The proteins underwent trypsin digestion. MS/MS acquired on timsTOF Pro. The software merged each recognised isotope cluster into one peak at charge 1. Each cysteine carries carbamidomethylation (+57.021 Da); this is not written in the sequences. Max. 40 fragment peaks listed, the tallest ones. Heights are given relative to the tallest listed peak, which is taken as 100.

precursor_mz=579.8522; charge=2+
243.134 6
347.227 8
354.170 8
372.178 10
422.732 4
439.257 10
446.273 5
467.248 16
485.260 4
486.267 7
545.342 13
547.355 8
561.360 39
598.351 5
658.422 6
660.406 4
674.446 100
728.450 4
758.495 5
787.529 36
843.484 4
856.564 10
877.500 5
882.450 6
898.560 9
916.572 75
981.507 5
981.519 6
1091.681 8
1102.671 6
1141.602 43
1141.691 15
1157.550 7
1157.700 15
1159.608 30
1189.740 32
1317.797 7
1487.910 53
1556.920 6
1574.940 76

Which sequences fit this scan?
ELEILK[+86.0368]TVK
Probability: 90%
Runners-up: none

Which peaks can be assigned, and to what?
m/z 674.446: y5+
m/z 916.572: y7+
m/z 561.360: y4+
m/z 787.529: y6+
m/z 467.248: b4-H2O+
m/z 372.178: b3+
m/z 898.560: y7-H2O+
m/z 347.227: y3+
m/z 354.170: b3-H2O+
m/z 243.134: b2+
m/z 598.351: b5+
m/z 485.260: b4+